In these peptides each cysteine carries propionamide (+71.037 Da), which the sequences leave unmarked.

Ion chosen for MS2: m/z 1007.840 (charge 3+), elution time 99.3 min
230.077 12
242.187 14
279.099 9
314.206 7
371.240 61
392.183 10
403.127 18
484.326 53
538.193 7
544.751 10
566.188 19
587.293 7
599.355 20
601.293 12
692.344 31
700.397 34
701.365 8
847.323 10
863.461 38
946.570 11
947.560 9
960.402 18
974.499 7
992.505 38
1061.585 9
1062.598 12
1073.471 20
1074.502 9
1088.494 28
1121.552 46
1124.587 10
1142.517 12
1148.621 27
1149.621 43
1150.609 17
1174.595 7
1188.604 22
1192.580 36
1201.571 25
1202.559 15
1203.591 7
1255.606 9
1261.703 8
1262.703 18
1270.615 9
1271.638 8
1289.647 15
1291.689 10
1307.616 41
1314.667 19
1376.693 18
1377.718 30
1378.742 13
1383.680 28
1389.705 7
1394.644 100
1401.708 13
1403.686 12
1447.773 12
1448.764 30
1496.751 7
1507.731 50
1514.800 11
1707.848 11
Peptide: LKPECSTEELLSILSDAEEYTDLPVR
Estimated confidence: firm, 99%
Elemental formula: C131H213N31O48S
Monoisotopic mass: 3020.4900 Da
Cleavages seen: 16 of 25
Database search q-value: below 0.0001
Source protein: Activating signal cointegrator 1 complex subunit 3 (ASCC3, Q8N3C0)
Residues: 1836-1861
Labelled peaks: 242.187 -> b2, 314.206 -> int(LLS), 371.240 -> y3, 484.326 -> y4, 544.751 -> b9^2, 599.355 -> y5, 601.293 -> b10^2, 692.344 -> b12-H2O^2, 700.397 -> y6, 863.461 -> y7, 974.499 -> y8-H2O, 992.505 -> y8, 1088.494 -> b9, 1121.552 -> y9, 1192.580 -> y10, 1201.571 -> b10, 1307.616 -> y11, 1314.667 -> b11, 1383.680 -> b12-H2O, 1394.644 -> y12, 1401.708 -> b12, 1496.751 -> b13-H2O, 1507.731 -> y13, 1707.848 -> y15

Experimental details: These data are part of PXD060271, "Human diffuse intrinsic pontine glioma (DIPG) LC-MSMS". The biological source of the sample is Homo sapiens. The proteins had been digested by trypsin. The measurements used Q Exactive HF as the mass spectrometer and HCD for fragmentation.